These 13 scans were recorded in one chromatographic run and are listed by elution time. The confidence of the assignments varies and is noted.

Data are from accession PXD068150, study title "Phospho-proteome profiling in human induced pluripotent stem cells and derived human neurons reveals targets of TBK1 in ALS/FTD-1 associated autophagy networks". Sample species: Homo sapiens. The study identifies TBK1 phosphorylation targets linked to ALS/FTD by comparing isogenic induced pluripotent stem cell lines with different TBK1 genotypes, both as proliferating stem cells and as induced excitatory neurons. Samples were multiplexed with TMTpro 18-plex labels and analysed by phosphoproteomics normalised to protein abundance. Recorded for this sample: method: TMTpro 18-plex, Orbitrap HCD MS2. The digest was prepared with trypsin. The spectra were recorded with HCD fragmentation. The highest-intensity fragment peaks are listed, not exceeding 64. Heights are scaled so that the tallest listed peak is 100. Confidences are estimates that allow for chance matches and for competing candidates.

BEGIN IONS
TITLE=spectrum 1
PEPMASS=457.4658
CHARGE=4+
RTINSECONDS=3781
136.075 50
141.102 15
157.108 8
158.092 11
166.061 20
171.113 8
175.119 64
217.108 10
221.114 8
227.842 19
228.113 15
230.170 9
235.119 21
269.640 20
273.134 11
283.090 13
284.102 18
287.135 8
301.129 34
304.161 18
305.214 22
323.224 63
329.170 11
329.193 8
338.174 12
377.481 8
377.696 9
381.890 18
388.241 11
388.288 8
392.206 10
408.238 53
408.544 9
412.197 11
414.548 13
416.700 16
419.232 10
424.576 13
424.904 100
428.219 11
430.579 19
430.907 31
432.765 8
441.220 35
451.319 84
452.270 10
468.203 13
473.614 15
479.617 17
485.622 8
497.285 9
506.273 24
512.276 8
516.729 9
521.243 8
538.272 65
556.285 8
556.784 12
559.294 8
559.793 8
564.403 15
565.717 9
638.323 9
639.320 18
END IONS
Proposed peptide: (tmtpro)-YHS(ph)VSTETPHER
Estimated probability: 40%
Other possibilities: (tmtpro)-Y(ph)HSVSTETPHER (confidence 30%); (tmtpro)-YHSVS(ph)TETPHER (confidence 10%)
The peaks do not settle the modification site.
Peak labels, assuming the first: 175.119 y(1)+ | 304.161 y(2)+ | 441.220 y(3)+ | 221.114 y(3)++ | 538.272 y(4)+ | 269.640 y(4)++ | 639.320 y(5)+ | 157.108 y(1)-H2O+ | 158.092 y(1)-NH3+ | 287.135 y(2)-NH3+ | 521.243 y(4)-NH3+ | 136.075 immonium Y | 305.214 cleaved tag

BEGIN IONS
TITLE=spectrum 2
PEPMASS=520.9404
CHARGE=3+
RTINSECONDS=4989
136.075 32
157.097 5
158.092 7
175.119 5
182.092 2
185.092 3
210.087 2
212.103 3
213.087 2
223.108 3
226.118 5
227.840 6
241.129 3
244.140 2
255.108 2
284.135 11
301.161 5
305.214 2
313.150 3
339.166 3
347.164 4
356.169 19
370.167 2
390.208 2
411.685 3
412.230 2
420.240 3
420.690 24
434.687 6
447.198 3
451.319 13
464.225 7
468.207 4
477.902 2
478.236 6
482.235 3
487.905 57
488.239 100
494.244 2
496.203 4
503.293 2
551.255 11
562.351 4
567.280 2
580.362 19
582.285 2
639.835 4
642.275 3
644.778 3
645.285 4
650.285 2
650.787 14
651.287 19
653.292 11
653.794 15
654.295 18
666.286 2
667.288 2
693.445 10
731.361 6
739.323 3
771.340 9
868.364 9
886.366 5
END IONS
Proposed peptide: (tmtpro)-GDM(ox)DELEK(tmtpro)
Estimated probability: 90%
Modified residues: a TMTpro tag on the N-terminus, oxidation on M3 and a TMTpro tag on K8 | Elemental formula: C53[13C]14H111N11[15N]4O24S | Error: -0.3 ppm | Matched intensity: 11% | Cleavages seen: 4 of 7 | Residues whose order the peaks leave open: G1-D4
Peak labels: 451.319 y(1)+ | 580.362 y(2)+ | 693.445 y(3)+ | 739.323 b(4)+ | 868.364 b(5)+ | 562.351 y(2)-H2O+ | 305.214 cleaved tag

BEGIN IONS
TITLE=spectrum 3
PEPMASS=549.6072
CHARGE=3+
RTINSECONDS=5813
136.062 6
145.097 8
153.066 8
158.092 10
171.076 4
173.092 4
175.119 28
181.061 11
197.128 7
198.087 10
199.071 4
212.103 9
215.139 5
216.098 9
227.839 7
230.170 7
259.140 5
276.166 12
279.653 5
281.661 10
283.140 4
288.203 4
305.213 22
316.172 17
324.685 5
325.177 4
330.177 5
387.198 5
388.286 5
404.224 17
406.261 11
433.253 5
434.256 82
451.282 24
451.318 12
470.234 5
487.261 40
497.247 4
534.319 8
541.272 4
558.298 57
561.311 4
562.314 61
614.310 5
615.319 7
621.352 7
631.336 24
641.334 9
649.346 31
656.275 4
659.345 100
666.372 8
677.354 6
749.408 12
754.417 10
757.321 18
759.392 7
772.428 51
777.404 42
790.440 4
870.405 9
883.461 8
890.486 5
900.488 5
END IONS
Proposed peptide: (tmtpro)-EQSQLTAT(ph)QTR
Estimated probability: 99%
Modified residues: a TMTpro tag on the N-terminus and phosphorylation on T8 | Elemental formula: C58[13C]7H113N18[15N]2O27P | Error: +0.0 ppm | Matched intensity: 77% | Cleavages seen: 9 of 10 | Residues whose order the peaks leave open: A7-T8
Peak labels: 175.119 y(1)+ | 276.166 y(2)+ | 404.224 y(3)+ | 656.275 y(5)+ | 757.321 y(6)+ | 870.405 y(7)+ | 434.256 b(1)+ | 562.314 b(2)+ | 649.346 b(3)+ | 777.404 b(4)+ | 890.486 b(5)+ | 158.092 y(1)-NH3+ | 259.140 y(2)-NH3+ | 387.198 y(3)-NH3+ | 487.261 y(4)-H3PO4+ | 558.298 y(5)-H3PO4+ | 279.653 y(5)-H3PO4++ | 659.345 y(6)-H3PO4+ | 330.177 y(6)-H3PO4++ | 772.428 y(7)-H3PO4+ | 900.488 y(8)-H3PO4+ | 631.336 b(3)-H2O+ | 759.392 b(4)-H2O+ | 406.261 a(1)+ | 534.319 a(2)+ | 621.352 a(3)+ | 749.408 a(4)+ | 145.097 internal TA-CO | 173.092 internal TA | 197.128 internal LT-H2O | 198.087 internal QS-H2O | 215.139 internal LT | 216.098 internal QS | 305.213 cleaved tag

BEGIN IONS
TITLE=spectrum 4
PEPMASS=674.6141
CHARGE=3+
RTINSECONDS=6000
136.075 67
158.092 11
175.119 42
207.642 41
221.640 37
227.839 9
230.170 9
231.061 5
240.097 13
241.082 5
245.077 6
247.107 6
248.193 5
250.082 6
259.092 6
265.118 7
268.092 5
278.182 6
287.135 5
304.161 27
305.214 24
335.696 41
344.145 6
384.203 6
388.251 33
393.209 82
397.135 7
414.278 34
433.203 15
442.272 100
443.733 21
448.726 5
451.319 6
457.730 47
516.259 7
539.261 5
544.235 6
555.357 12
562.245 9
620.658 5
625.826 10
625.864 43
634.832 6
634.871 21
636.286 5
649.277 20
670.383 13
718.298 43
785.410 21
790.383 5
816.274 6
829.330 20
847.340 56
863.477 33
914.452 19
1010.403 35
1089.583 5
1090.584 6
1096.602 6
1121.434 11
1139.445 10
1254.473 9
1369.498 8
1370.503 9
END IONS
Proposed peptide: (tmtpro)-HLDDEYES(ph)SEEER
Estimated probability: 95%
Modified residues: a TMTpro tag on the N-terminus and phosphorylation on S8 | Elemental formula: C74[13C]7H122N19[15N]2O37P | Error: -0.9 ppm | Matched intensity: 71% | Cleavages seen: 12 of 12 | Residues whose order the peaks leave open: none
Peak labels: 175.119 y(1)+ | 304.161 y(2)+ | 433.203 y(3)+ | 562.245 y(4)+ | 649.277 y(5)+ | 816.274 y(6)+ | 442.272 b(1)+ | 221.640 b(1)++ | 555.357 b(2)+ | 278.182 b(2)++ | 670.383 b(3)+ | 335.696 b(3)++ | 785.410 b(4)+ | 393.209 b(4)++ | 914.452 b(5)+ | 457.730 b(5)++ | 539.261 b(6)++ | 158.092 y(1)-NH3+ | 287.135 y(2)-NH3+ | 544.235 y(4)-H2O+ | 718.298 y(6)-H3PO4+ | 847.340 y(7)-H3PO4+ | 1010.403 y(8)-H3PO4+ | 1139.445 y(9)-H3PO4+ | 1254.473 y(10)-H3PO4+ | 1369.498 y(11)-H3PO4+ | 384.203 b(4)-H2O++ | 448.726 b(5)-H2O++ | 414.278 a(1)+ | 231.061 internal DD | 241.082 internal EE-H2O | 245.077 internal DE | 259.092 internal EE | 344.145 internal LDD | 136.075 immonium Y | 305.214 cleaved tag | 1370.503 y(11)-H3PO4+ isotope

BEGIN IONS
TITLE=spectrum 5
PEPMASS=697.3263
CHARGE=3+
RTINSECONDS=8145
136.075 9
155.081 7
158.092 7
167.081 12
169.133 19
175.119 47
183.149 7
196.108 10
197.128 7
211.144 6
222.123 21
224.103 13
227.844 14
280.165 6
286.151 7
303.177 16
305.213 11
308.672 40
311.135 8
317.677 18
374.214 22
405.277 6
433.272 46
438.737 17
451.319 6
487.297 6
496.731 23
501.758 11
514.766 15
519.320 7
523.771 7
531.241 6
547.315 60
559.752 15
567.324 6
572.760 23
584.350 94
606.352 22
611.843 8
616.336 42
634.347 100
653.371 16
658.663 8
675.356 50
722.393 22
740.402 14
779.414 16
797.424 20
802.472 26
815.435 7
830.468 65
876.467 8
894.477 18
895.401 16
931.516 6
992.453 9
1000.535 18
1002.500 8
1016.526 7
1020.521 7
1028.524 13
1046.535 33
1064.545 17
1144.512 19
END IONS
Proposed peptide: (tmtpro)-QNSPVTS(ph)PGSS(ph)PLAQR
Estimated probability: 98%
Modified residues: a TMTpro tag on the N-terminus, phosphorylation on S7 and phosphorylation on S11 | Elemental formula: C75[13C]7H139N23[15N]2O34P2 | Error: +0.2 ppm | Matched intensity: 63% | Cleavages seen: 12 of 15 | Residues whose order the peaks leave open: P4-V5, G9-S11
Peak labels: 175.119 y(1)+ | 303.177 y(2)+ | 374.214 y(3)+ | 487.297 y(4)+ | 584.350 y(5)+ | 895.401 y(8)+ | 992.453 y(9)+ | 496.731 y(9)++ | 433.272 b(1)+ | 547.315 b(2)+ | 634.347 b(3)+ | 830.468 b(5)+ | 931.516 b(6)+ | 158.092 y(1)-NH3+ | 286.151 y(2)-NH3+ | 567.324 y(5)-NH3+ | 653.371 y(6)-H3PO4+ | 740.402 y(7)-H3PO4+ | 797.424 y(8)-H3PO4+ | 894.477 y(9)-H3PO4+ | 531.241 y(10)-H3PO4++ | 616.336 b(3)-H2O+ | 1000.535 b(7)-H3PO4+ | 405.277 a(1)+ | 519.320 a(2)+ | 606.352 a(3)+ | 802.472 a(5)+ | 155.081 internal PG | 169.133 internal PV-CO | 183.149 internal PL-CO | 197.128 internal PV | 211.144 internal PL | 305.213 cleaved tag

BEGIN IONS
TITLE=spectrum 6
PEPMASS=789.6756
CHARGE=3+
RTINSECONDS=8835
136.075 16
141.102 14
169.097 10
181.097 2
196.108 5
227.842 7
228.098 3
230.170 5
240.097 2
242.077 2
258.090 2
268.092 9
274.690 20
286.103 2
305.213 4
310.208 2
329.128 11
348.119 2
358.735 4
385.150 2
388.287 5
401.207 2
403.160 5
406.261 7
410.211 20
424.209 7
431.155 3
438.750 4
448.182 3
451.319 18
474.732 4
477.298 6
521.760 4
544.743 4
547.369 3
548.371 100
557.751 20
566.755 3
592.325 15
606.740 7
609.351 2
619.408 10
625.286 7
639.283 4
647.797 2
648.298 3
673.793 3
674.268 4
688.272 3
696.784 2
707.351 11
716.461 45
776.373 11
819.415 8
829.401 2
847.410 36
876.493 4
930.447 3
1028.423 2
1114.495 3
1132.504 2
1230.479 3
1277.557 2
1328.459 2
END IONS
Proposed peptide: (tmtpro)-TADDS(ph)ATS(ph)DYC(cam)PAPK(tmtpro)
Estimated probability: 85%
Other possibilities: (tmtpro)-TADDS(ph)AT(ph)SDYC(cam)PAPK(tmtpro) (confidence 10%)
The peaks do not settle the modification site.
Modified residues: a TMTpro tag on the N-terminus, phosphorylation on S5, phosphorylation on S8, carbamidomethylation on C11 and a TMTpro tag on K15 | Elemental formula: C81[13C]14H151N19[15N]4O40P2S | Error: +0.6 ppm | Matched intensity: 66% | Cleavages seen: 10 of 14 | Residues whose order the peaks leave open: S5-D9
Peak labels, assuming the first: 451.319 y(1)+ | 548.371 y(2)+ | 274.690 y(2)++ | 619.408 y(3)+ | 310.208 y(3)++ | 716.461 y(4)+ | 358.735 y(4)++ | 876.493 y(5)+ | 438.750 y(5)++ | 406.261 b(1)+ | 477.298 b(2)+ | 592.325 b(3)+ | 707.351 b(4)+ | 1328.459 b(9)+ | 776.373 b(5)-H3PO4+ | 847.410 b(6)-H3PO4+ | 1028.423 b(7)-H2O+ | 1230.479 b(9)-H3PO4+ | 141.102 internal PA-CO | 169.097 internal PA | 258.090 internal C(cam)P | 329.128 internal C(cam)PA | 136.075 immonium Y | 305.213 cleaved tag

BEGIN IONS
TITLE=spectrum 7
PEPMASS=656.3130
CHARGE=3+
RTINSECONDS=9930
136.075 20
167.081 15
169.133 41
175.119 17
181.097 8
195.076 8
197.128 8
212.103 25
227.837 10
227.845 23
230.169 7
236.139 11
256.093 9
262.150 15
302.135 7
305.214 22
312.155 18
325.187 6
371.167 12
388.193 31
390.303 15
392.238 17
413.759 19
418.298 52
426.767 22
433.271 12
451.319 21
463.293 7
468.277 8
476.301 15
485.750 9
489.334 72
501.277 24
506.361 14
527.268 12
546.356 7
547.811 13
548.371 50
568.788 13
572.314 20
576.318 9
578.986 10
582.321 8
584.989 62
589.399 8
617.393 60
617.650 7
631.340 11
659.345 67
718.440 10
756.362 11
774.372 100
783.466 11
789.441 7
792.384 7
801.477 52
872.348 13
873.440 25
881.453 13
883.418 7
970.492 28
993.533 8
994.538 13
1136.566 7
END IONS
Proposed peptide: (tmtpro)-LAQTT(ph)PVDSALGS(ph)SR
Estimated probability: 95%
Modified residues: a TMTpro tag on the N-terminus, phosphorylation on T5 and phosphorylation on S13 | Elemental formula: C70[13C]7H134N20[15N]2O33P2 | Error: +1.9 ppm | Matched intensity: 55% | Cleavages seen: 7 of 14 | Residues whose order the peaks leave open: T5-V7, D8-S13
Peak labels: 175.119 y(1)+ | 262.150 y(2)+ | 872.348 y(8)+ | 418.298 b(1)+ | 489.334 b(2)+ | 617.393 b(3)+ | 718.440 b(4)+ | 388.193 y(4)-H3PO4+ | 501.277 y(5)-H3PO4+ | 572.314 y(6)-H3PO4+ | 659.345 y(7)-H3PO4+ | 774.372 y(8)-H3PO4+ | 873.440 y(9)-H3PO4+ | 970.492 y(10)-H3PO4+ | 485.750 y(10)-H3PO4++ | 801.477 b(5)-H3PO4+ | 390.303 a(1)+ | 589.399 a(3)+ | 169.133 internal PV-CO | 197.128 internal PV | 302.135 internal VDS | 312.155 internal PVD | 305.214 cleaved tag

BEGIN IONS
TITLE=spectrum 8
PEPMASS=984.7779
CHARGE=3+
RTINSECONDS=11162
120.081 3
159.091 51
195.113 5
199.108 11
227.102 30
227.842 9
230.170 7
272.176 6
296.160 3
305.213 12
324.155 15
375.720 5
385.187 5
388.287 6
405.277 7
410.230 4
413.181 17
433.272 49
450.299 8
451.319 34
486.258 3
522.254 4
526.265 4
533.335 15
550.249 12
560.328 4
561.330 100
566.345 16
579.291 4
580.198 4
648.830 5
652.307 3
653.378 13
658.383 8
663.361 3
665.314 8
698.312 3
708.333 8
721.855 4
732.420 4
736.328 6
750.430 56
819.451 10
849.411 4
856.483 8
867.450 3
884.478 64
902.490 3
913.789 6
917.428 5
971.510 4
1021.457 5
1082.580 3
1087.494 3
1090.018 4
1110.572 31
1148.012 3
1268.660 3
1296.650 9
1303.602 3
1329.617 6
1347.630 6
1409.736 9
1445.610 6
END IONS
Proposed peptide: (tmtpro)-QQPPEPEWIGDGES(ph)TS(ph)PSDK(tmtpro)
Estimated probability: 70%
Other possibilities: (tmtpro)-QQPPEPEWIGDGEST(ph)S(ph)PSDK(tmtpro) (confidence 30%)
The peaks do not settle the modification site.
Peak labels, assuming the first: 451.319 y(1)+ | 566.345 y(2)+ | 653.378 y(3)+ | 750.430 y(4)+ | 375.720 y(4)++ | 917.428 y(5)+ | 433.272 b(1)+ | 561.330 b(2)+ | 658.383 b(3)+ | 884.478 b(5)+ | 1110.572 b(7)+ | 1296.650 b(8)+ | 1409.736 b(9)+ | 732.420 y(4)-H2O+ | 819.451 y(5)-H3PO4+ | 410.230 y(5)-H3PO4++ | 1087.494 y(7)-H3PO4+ | 1445.610 y(11)-H3PO4+ | 867.450 b(5)-NH3+ | 405.277 a(1)+ | 533.335 a(2)+ | 856.483 a(5)+ | 1082.580 a(7)+ | 1268.660 a(8)+ | 195.113 internal PP | 199.108 internal PE-CO | 227.102 internal PE | 324.155 internal PPE | 413.181 internal PEW | 526.265 internal PEWI | 550.249 internal PPEPE | 698.312 internal PEWIGD | 736.328 internal PPEPEW | 159.091 immonium W | 305.213 cleaved tag

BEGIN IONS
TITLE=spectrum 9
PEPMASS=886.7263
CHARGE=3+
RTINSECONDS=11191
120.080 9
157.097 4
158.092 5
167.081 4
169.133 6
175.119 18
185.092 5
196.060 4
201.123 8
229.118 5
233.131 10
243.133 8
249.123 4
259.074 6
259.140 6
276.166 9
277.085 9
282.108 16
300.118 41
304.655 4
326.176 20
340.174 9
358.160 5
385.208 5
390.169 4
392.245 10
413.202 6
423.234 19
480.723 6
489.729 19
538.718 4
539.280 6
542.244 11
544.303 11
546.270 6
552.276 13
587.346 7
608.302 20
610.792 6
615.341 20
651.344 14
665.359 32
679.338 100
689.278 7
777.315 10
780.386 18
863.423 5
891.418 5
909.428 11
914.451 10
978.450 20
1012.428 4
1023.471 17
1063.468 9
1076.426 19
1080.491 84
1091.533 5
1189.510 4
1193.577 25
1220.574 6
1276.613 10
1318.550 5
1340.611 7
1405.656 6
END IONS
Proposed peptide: (tmtpro)-SM(ox)S(ph)APSDLEM(ox)IGNEDLEFTR
Estimated probability: 99%
Modified residues: a TMTpro tag on the N-terminus, oxidation on M2, phosphorylation on S3 and oxidation on M10 | Elemental formula: C101[13C]7H174N25[15N]2O44PS2 | Error: +0.3 ppm | Matched intensity: 81% | Cleavages seen: 16 of 19 | Residues whose order the peaks leave open: S3-A4, P5-D7
Peak labels: 175.119 y(1)+ | 276.166 y(2)+ | 423.234 y(3)+ | 552.276 y(4)+ | 665.359 y(5)+ | 780.386 y(6)+ | 909.428 y(7)+ | 1023.471 y(8)+ | 1080.491 y(9)+ | 1193.577 y(10)+ | 1340.611 y(11)+ | 392.245 b(1)+ | 539.280 b(2)+ | 777.315 b(4)+ | 1076.426 b(7)+ | 1189.510 b(8)+ | 1318.550 b(9)+ | 158.092 y(1)-NH3+ | 259.140 y(2)-NH3+ | 891.418 y(7)-H2O+ | 1063.468 y(9)-NH3+ | 1276.613 y(11)-CH4SO+ | 1405.656 y(12)-CH4SO+ | 608.302 b(3)-H3PO4+ | 679.338 b(4)-H3PO4+ | 863.423 b(6)-H3PO4+ | 978.450 b(7)-H3PO4+ | 1012.428 b(7)-CH4SO+ | 1091.533 b(8)-H3PO4+ | 1220.574 b(9)-H3PO4+ | 157.097 internal PS-CO | 167.081 internal PS-H2O | 185.092 internal PS | 201.123 internal DL-CO | 229.118 internal DL | 243.133 internal LE | 249.123 internal FT | 259.074 internal EM(ox)-H2O | 277.085 internal EM(ox) | 282.108 internal PSD-H2O | 300.118 internal PSD | 358.160 internal DLE | 390.169 internal LEM(ox) | 413.202 internal PSDL | 542.244 internal PSDLE | 689.278 internal PSDLEM(ox) | 120.080 immonium F

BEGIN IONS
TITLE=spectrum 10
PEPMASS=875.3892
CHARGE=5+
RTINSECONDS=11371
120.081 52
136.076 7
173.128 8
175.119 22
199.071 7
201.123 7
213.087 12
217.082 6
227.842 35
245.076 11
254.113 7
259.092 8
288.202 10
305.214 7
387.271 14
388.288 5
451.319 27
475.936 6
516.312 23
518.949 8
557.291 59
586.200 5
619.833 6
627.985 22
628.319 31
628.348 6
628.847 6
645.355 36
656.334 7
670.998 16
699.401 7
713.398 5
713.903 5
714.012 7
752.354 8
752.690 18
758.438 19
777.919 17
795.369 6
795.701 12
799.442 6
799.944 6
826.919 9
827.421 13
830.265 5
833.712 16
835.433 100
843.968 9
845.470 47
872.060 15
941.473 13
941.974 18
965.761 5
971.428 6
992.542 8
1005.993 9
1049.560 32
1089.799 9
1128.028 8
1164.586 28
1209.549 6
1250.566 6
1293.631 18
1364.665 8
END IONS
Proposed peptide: (tmtpro)-RPWRPEEAVEDPDEEDEDNTS(ph)EAENGFSLEEVLR
Estimated probability: 65%
Other possibilities: (tmtpro)-RPWRPEEAVEDPDEEDEDNT(ph)SEAENGFSLEEVLR (confidence 35%)
The peaks do not settle the modification site.
Peak labels, assuming the first: 175.119 y(1)+ | 288.202 y(2)+ | 387.271 y(3)+ | 516.312 y(4)+ | 645.355 y(5)+ | 758.438 y(6)+ | 845.470 y(7)+ | 992.542 y(8)+ | 1049.560 y(9)+ | 628.348 b(7)++ | 713.398 b(9)++ | 475.936 b(9)+++ | 777.919 b(10)++ | 518.949 b(10)+++ | 835.433 b(11)++ | 557.291 b(11)+++ | 941.473 b(13)++ | 627.985 b(13)+++ | 1005.993 b(14)++ | 670.998 b(14)+++ | 714.012 b(15)+++ | 1128.028 b(16)++ | 752.354 b(16)+++ | 795.369 b(17)+++ | 833.712 b(18)+++ | 619.833 b(7)-NH3++ | 826.919 b(11)-NH3++ | 173.128 internal SL-CO | 201.123 internal SL | 213.087 internal DP | 217.082 internal ED-CO | 245.076 internal ED | 259.092 internal EE | 586.200 internal PDEED | 120.081 immonium F | 305.214 cleaved tag | 628.319 b(13)+++ isotope | 628.847 b(7)++ isotope | 713.903 b(9)++ isotope | 752.690 b(16)+++ isotope | 795.701 b(17)+++ isotope | 827.421 b(11)-NH3++ isotope | 941.974 b(13)++ isotope

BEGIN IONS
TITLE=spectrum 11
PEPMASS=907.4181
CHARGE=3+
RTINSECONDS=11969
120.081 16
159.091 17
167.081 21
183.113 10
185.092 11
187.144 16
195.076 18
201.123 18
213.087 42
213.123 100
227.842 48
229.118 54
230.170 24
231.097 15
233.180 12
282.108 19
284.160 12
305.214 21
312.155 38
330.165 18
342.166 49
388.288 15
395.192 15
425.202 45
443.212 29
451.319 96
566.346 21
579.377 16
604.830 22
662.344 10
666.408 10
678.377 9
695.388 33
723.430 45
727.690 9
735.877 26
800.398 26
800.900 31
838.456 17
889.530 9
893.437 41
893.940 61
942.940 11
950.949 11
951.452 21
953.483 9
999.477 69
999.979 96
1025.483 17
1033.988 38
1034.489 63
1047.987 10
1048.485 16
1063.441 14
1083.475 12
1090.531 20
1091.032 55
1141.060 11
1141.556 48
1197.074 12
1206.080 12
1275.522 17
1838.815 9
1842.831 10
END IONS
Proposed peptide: (ac)-AVETLS(ph)PDWEFDRVDDGSQK(tmtpro)
Estimated probability: 99%
Modified residues: acetylation on the N-terminus, phosphorylation on S6 and a TMTpro tag on K20 | Elemental formula: C109[13C]7H176N27[15N]2O44P | Error: -0.5 ppm | Matched intensity: 69% | Cleavages seen: 16 of 19 | Residues whose order the peaks leave open: A1-V2, L5-S6, R13-V14
Peak labels: 451.319 y(1)+ | 579.377 y(2)+ | 666.408 y(3)+ | 723.430 y(4)+ | 838.456 y(5)+ | 953.483 y(6)+ | 604.830 y(8)++ | 662.344 y(9)++ | 735.877 y(10)++ | 800.398 y(11)++ | 893.437 y(12)++ | 950.949 y(13)++ | 999.477 y(14)++ | 213.123 b(2)+ | 342.166 b(3)+ | 443.212 b(4)+ | 1033.988 y(15)-H3PO4++ | 1090.531 y(16)-H3PO4++ | 1141.060 y(17)-H3PO4++ | 425.202 b(4)-H2O+ | 185.092 internal PD-CO | 201.123 internal VE-CO | 213.087 internal PD | 229.118 internal VE | 231.097 internal ET | 312.155 internal VET-H2O | 330.165 internal VET | 120.081 immonium F | 159.091 immonium W | 305.214 cleaved tag | 800.900 y(11)++ isotope | 893.940 y(12)++ isotope | 951.452 y(13)++ isotope | 999.979 y(14)++ isotope | 1034.489 y(15)-H3PO4++ isotope

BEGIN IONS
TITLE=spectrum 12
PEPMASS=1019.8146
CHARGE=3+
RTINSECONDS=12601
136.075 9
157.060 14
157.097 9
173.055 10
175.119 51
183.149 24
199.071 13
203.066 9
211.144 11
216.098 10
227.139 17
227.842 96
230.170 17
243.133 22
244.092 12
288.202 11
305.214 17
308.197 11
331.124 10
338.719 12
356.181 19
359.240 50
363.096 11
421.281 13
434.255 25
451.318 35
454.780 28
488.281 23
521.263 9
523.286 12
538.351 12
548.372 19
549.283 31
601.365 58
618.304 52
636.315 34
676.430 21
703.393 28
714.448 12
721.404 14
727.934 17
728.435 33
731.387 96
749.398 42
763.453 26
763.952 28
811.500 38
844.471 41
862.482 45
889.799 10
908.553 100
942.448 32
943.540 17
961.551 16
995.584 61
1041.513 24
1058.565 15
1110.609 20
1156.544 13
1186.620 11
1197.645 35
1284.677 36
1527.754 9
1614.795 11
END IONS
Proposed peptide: (tmtpro)-EDSILVNGAC(cam)S(ph)DQSSDSPPILEAIR
Estimated probability: 95%
Modified residues: a TMTpro tag on the N-terminus, carbamidomethylation on C10 and phosphorylation on S11 | Elemental formula: C118[13C]7H207N32[15N]2O50PS | Error: -3.7 ppm | Matched intensity: 67% | Cleavages seen: 19 of 24 | Residues whose order the peaks leave open: N7-S11, D12-Q13
Peak labels: 175.119 y(1)+ | 288.202 y(2)+ | 359.240 y(3)+ | 488.281 y(4)+ | 601.365 y(5)+ | 714.448 y(6)+ | 811.500 y(7)+ | 908.553 y(8)+ | 454.780 y(8)++ | 995.584 y(9)+ | 1110.609 y(10)+ | 1197.645 y(11)+ | 1284.677 y(12)+ | 1527.754 y(14)+ | 434.255 b(1)+ | 549.283 b(2)+ | 636.315 b(3)+ | 749.398 b(4)+ | 862.482 b(5)+ | 961.551 b(6)+ | 618.304 b(3)-H2O+ | 731.387 b(4)-H2O+ | 844.471 b(5)-H2O+ | 943.540 b(6)-H2O+ | 1058.565 b(7)-NH3+ | 1186.620 b(9)-NH3+ | 721.404 a(4)+ | 183.149 internal PI-CO | 203.066 internal DS | 211.144 internal PI | 216.098 internal QS | 243.133 internal LE | 244.092 internal DQ | 308.197 internal PPI | 331.124 internal DQS | 421.281 internal PPIL | 305.214 cleaved tag

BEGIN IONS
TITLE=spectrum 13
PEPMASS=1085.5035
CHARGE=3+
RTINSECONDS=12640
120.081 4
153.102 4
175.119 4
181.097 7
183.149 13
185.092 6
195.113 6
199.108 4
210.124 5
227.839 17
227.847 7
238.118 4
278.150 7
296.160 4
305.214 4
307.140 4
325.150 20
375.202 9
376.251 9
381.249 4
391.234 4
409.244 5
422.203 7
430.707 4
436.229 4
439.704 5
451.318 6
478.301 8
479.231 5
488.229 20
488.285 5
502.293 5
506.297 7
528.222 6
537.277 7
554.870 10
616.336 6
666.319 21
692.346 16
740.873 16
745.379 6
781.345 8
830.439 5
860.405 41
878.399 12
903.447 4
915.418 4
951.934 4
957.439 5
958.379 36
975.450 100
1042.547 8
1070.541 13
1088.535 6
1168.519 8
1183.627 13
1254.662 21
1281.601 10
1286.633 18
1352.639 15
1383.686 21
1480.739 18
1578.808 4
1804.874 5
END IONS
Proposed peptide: (tmtpro)-AGS(ph)NEDPILAPSGT(ph)PPPTIPPDETFGGR
Estimated probability: 75%
Other possibilities: (tmtpro)-AGS(ph)NEDPILAPS(ph)GTPPPTIPPDETFGGR (confidence 25%)
The peaks do not settle the modification site.
Peak labels, assuming the first: 175.119 y(1)+ | 436.229 y(4)+ | 537.277 y(5)+ | 666.319 y(6)+ | 781.345 y(7)+ | 878.399 y(8)+ | 439.704 y(8)++ | 975.450 y(9)+ | 488.229 y(9)++ | 1088.535 y(10)+ | 1286.633 y(12)+ | 1383.686 y(13)+ | 692.346 y(13)++ | 1480.739 y(14)+ | 740.873 y(14)++ | 951.934 y(18)++ | 376.251 b(1)+ | 958.379 b(6)+ | 1168.519 b(8)+ | 1281.601 b(9)+ | 1352.639 b(10)+ | 325.150 y(6)-NH3++ | 957.439 y(9)-H2O+ | 1804.874 y(18)-H3PO4+ | 502.293 b(3)-H3PO4+ | 616.336 b(4)-H3PO4+ | 745.379 b(5)-H3PO4+ | 860.405 b(6)-H3PO4+ | 1070.541 b(8)-H3PO4+ | 1183.627 b(9)-H3PO4+ | 1254.662 b(10)-H3PO4+ | 181.097 internal PT-H2O | 185.092 internal PS | 195.113 internal PP | 199.108 internal PT | 278.150 internal PPT-H2O | 296.160 internal PPT | 409.244 internal PPTI | 506.297 internal PPPTI | 120.081 immonium F | 305.214 cleaved tag